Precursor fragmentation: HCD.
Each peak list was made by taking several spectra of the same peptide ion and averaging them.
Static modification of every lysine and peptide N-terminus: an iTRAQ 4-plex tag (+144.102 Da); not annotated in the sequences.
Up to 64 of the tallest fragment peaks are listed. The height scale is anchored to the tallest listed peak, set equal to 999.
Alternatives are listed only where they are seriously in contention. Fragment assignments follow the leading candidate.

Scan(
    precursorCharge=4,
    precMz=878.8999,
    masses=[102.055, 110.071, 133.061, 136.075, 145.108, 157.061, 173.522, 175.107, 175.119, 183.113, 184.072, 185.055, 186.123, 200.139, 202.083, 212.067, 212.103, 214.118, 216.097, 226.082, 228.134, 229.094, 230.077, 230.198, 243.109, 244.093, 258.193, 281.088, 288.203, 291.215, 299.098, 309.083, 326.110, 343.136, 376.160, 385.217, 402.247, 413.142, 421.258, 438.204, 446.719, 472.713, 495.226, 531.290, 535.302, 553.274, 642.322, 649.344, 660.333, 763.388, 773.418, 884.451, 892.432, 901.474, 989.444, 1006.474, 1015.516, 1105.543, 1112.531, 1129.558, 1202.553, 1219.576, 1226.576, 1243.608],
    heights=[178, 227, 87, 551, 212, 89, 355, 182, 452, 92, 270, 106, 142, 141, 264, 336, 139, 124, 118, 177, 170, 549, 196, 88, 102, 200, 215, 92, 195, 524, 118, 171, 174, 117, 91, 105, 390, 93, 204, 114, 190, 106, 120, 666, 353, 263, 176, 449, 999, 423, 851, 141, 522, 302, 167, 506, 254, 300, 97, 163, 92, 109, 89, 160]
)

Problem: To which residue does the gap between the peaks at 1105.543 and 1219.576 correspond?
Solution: A gap of 114.033 fits asparagine (N), residue mass 114.043.

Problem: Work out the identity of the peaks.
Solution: [(175.12, "y1"), (288.20, "y2"), (402.25, "y3"), (531.29, "y4"), (660.33, "y5"), (773.42, "y6"), (901.47, "y7"), (1015.52, "y8"), (1129.56, "y9"), (1243.61, "y10"), (258.19, "b1"), (421.26, "b2"), (535.30, "b3"), (649.34, "b4"), (763.39, "b5"), (892.43, "b6"), (1006.47, "b7"), (1105.54, "b8"), (1219.58, "b9"), (385.22, "y3-NH3"), (642.32, "y5-H2O"), (884.45, "y7-NH3"), (1112.53, "y9-NH3"), (1226.58, "y10-NH3"), (989.44, "b7-NH3"), (1202.55, "b9-NH3"), (230.20, "a1"), (184.07, "int. NS-H2O"), (186.12, "int. NV-CO"), (200.14, "int. NL-CO"), (202.08, "int. NS"), (214.12, "int. NV"), (216.10, "int. NE-CO"), (226.08, "int. NE-H2O"), (228.13, "int. NL"), (229.09, "int. NN"), (243.11, "int. NQ"), (244.09, "int. NE"), (343.14, "int. NNN"), (376.16, "int. NNF"), (102.06, "immonium E"), (136.08, "immonium Y"), (145.11, "whole tag")]

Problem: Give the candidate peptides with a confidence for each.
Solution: IYNNNENVNSNNNFDSSNANNNQLEENLR (secure, 99%)

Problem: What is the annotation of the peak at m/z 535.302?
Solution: m/z 535.302 is due to b3, that is, the first 3 residues (IYN), charge 1+.

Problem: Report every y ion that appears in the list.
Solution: y1, y2, y3, y4, y5, y6, y7, y8, y9 and y10.

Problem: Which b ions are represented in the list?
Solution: b1, b2, b3, b4, b5, b6, b7, b8 and b9.